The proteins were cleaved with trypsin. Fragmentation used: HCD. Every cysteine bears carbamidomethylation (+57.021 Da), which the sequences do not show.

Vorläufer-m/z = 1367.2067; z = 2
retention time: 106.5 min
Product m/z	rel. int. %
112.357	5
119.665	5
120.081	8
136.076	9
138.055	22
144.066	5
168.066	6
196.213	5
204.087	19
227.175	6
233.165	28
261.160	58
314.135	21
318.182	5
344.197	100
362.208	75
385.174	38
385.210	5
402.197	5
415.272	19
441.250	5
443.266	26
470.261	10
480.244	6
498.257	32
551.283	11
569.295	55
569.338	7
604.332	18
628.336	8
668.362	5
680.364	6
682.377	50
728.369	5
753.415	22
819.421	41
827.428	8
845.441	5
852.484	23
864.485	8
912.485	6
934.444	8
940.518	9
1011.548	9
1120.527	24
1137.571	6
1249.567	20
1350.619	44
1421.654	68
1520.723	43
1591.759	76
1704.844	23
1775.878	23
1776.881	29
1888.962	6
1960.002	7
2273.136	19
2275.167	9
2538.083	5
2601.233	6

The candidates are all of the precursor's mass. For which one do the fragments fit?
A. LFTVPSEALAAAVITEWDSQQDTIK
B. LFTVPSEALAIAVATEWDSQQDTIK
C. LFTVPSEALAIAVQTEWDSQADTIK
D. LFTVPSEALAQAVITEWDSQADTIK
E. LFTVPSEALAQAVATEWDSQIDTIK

Option B, LFTVPSEALAIAVATEWDSQQDTIK. Match counts for b and y ions: 14 for A, 17 for B, 11 for C, 8 for D and 8 for E.

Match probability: 99%
Assigned peaks:
120.081,Imm-F
233.165,a(2)
261.160,b(2)
314.135,int PSE
344.197,b(3)-H2O
362.208,b(3)
385.174,int PSEA
385.210,int TVPS
443.266,b(4)-H2O
498.257,int PSEAL
569.295,int PSEALA
604.332,y(5)
819.421,y(7)
827.428,b(8)-H2O
845.441,b(8)
934.444,y(8)
940.518,b(9)-H2O
1011.548,b(10)-H2O
1120.527,y(9)
1249.567,y(10)
1350.619,y(11)
1421.654,y(12)
1520.723,y(13)
1591.759,y(14)
1704.844,y(15)
1775.878,y(16)
1776.881,y(16) 13C
1888.962,y(17)
1960.002,y(18)
2273.136,y(21)